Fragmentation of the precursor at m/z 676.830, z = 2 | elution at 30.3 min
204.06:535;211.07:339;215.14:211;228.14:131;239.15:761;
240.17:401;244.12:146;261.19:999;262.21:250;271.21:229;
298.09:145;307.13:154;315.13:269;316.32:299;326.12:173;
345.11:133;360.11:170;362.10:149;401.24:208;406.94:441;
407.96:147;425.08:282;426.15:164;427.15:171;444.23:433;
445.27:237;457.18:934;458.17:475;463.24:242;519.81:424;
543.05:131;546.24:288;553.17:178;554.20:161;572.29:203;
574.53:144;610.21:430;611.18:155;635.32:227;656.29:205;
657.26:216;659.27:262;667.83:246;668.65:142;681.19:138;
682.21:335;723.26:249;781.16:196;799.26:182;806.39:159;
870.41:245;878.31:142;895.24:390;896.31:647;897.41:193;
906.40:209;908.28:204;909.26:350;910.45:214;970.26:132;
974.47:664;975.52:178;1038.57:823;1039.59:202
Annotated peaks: 204.06: y2; 261.19: y3; 360.11: y4; 457.18: y5; 572.29: y6; 799.26: y9; 426.15: b3; 611.18: b5; 682.21: b6; 896.31: b8; 878.31: b8-H2O; 667.83: prec-H2O²⁺; 897.41: b8+i
Suggested sequence: [Gln->pyro-Glu]-QQWQGAVDPVGGK
Confidence in the match: 90%
Modified residues: cyclisation to pyroglutamate on the N-terminus | Share of listed intensity explained: 27% | Bond coverage: 9 of 12 | From protein: Putative quinone oxidoreductase YhfP (yhfP, O07615) | Protein positions: 216-228 | Observed mass: 1351.645 Da | Residues whose order the peaks leave open: Q1-W3, G12-K13

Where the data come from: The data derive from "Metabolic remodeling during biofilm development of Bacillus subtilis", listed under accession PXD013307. Sample organism: Bacillus subtilis subsp. subtilis NCIB 3610 = ATCC 6051 = DSM 10. The sample was digested using trypsin. The experiment used HCD for fragmentation. The fragment scans are low resolution (about ±0.5 m/z).